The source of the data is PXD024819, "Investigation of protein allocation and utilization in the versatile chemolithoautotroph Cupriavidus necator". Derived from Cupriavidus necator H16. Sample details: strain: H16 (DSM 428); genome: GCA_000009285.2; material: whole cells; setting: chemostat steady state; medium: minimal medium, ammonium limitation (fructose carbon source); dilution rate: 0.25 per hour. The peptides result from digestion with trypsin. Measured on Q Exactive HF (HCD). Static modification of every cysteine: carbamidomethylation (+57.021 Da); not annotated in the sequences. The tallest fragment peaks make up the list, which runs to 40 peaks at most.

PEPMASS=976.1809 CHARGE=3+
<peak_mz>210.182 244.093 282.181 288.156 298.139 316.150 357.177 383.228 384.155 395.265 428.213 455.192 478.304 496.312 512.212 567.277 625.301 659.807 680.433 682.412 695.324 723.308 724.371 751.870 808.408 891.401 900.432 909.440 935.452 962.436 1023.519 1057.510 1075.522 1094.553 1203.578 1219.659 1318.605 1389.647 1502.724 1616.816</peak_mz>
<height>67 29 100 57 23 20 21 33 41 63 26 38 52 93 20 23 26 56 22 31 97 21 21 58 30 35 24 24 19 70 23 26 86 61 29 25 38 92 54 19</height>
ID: TDEILGVHIVAANASDLIAEAVVAMEFK
Confidence: low, 60%
Not ruled out: another sequence or form (low, 40%)
Assignments:
625.301,y5
724.371,y6
1023.519,y9
1094.553,y10
1219.659,b12